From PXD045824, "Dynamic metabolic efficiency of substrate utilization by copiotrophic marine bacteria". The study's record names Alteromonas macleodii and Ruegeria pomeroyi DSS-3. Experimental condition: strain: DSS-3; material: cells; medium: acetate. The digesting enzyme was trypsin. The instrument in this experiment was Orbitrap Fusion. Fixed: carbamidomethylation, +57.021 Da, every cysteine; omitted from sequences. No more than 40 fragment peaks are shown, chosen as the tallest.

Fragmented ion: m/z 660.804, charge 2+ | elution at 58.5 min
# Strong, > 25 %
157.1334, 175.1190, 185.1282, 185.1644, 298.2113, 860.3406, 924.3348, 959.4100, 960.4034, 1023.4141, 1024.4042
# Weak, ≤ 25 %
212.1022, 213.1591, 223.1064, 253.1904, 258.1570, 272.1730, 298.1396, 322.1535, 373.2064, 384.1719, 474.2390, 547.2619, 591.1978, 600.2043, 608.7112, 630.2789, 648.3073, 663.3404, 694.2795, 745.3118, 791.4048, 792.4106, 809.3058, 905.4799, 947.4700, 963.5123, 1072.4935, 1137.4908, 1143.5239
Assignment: IAIVDDEQDM(ox)R - probable, 90%
PTMs: oxidation on M10
Chemical formula: C53H89N15O22S
Bond coverage: 7 of 10
Measured neutral mass: 1319.593 Da
Order taken from the database: I1-A2, E7-D9
Interpreted peaks: a2 at 157.1334; y1 at 175.1190; b2 at 185.1282; internal-IV-CO at 185.1644; internal-IV at 213.1591; y2-CH4SO at 258.1570; b3 at 298.2113; y2 at 322.1535; y5-CH4SO at 630.2789; y5 at 694.2795; y6-CH4SO at 745.3118; y6 at 809.3058; y7-CH4SO at 860.3406; y7 at 924.3348; y8-CH4SO at 959.4100; y8 at 1023.4141; y9-CH4SO at 1072.4935; y10-CH4SO at 1143.5239